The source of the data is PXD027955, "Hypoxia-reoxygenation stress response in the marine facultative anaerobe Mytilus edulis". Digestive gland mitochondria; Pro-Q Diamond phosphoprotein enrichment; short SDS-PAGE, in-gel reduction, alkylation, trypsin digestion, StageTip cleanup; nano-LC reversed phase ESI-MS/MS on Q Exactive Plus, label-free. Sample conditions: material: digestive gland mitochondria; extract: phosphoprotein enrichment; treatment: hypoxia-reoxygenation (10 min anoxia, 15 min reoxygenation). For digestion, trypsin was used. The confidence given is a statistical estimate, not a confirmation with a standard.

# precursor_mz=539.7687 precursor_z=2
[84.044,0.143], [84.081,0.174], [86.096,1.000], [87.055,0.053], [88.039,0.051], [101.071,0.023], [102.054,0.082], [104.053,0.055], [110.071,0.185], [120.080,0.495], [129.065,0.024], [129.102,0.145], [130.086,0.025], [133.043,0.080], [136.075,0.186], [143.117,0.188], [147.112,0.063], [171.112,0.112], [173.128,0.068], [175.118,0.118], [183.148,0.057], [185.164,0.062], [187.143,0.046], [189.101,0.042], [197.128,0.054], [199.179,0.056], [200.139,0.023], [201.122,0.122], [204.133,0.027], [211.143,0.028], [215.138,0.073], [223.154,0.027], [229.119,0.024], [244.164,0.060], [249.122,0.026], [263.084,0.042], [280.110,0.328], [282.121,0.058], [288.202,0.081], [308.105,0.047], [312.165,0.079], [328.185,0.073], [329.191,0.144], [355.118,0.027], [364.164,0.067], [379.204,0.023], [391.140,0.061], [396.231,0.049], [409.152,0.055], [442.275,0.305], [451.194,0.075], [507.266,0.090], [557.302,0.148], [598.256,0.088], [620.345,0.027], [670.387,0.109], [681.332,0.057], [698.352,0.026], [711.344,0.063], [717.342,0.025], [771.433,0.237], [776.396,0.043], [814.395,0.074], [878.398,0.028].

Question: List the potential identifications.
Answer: C[Carbamidomethyl]FTIDIPGR
Confidence: very high

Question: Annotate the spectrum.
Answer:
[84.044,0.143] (?), [84.081,0.174] (?), [86.096,1.000] (Imm-L/I), [87.055,0.053] (?), [88.039,0.051] (Imm-D), [101.071,0.023] (?), [102.054,0.082] (?), [104.053,0.055] (?), [110.071,0.185] (?), [120.080,0.495] (Imm-F), [129.065,0.024] (?), [129.102,0.145] (?), [130.086,0.025] (?), [133.043,0.080] (a1), [136.075,0.186] (?), [143.117,0.188] (?), [147.112,0.063] (?), [171.112,0.112] (?), [173.128,0.068] (?), [175.118,0.118] (y1), [183.148,0.057] (int. IP-CO), [185.164,0.062] (?), [187.143,0.046] (int. TI-CO), [189.101,0.042] (?), [197.128,0.054] (int. TI-H2O), [199.179,0.056] (?), [200.139,0.023] (?), [201.122,0.122] (int. ID-CO), [204.133,0.027] (?), [211.143,0.028] (int. IP), [215.138,0.073] (int. TI), [223.154,0.027] (?), [229.119,0.024] (int. ID), [244.164,0.060] (?), [249.122,0.026] (int. FT), [263.084,0.042] (?), [280.110,0.328] (a2), [282.121,0.058] (?), [288.202,0.081] (?), [308.105,0.047] (b2), [312.165,0.079] (y3-NH3), [328.185,0.073] (?), [329.191,0.144] (y3), [355.118,0.027] (?), [364.164,0.067] (?), [379.204,0.023] (?), [391.140,0.061] (b3-H2O), [396.231,0.049] (?), [409.152,0.055] (b3), [442.275,0.305] (y4), [451.194,0.075] (?), [507.266,0.090] (?), [557.302,0.148] (y5), [598.256,0.088] (?), [620.345,0.027] (?), [670.387,0.109] (y6), [681.332,0.057] (?), [698.352,0.026] (?), [711.344,0.063] (?), [717.342,0.025] (?), [771.433,0.237] (y7), [776.396,0.043] (?), [814.395,0.074] (?), [878.398,0.028] (?).

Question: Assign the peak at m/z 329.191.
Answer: It is y3 at m/z 329.191: the last 3 residues (PGR), charge 1+.

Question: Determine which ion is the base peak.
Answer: The ion observed at m/z 86.096 is Imm-L/I. It represents the immonium ion of leucine or isoleucine.